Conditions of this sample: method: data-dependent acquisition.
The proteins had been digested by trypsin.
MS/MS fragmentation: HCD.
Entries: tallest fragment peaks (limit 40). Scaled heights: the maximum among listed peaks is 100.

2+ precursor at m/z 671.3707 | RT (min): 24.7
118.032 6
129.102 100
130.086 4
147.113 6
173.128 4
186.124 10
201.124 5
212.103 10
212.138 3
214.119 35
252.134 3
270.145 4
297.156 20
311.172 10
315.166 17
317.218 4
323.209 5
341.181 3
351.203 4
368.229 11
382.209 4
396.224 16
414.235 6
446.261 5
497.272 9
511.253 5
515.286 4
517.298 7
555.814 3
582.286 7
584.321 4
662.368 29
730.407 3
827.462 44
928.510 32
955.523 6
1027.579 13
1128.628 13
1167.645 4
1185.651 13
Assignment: (cam)-VGTVTPNVAEAVK (confidence 80%)
Neutral mass: 1340.727 Da
Labelled peaks: 147.113 (y1), 317.218 (y3), 446.261 (y4), 517.298 (y5), 730.407 (y7), 827.462 (y8), 928.510 (y9), 1027.579 (y10), 1128.628 (y11), 1185.651 (y12), 214.119 (b2), 315.166 (b3), 414.235 (b4), 515.286 (b5), 130.086 (y1-NH3), 555.814 (y11-H2O^2+), 1167.645 (y12-H2O), 584.321 (y12-H2O^2+), 297.156 (b3-H2O), 396.224 (b4-H2O), 497.272 (b5-H2O), 129.102 (a1), 186.124 (a2), 662.368 (precursor-H2O^2+), 173.128 (int TV-CO), 201.124 (int TV), 212.103 (int PN), 311.172 (int PNV), 382.209 (int PNVA), 511.253 (int PNVAE), 582.286 (int PNVAEA)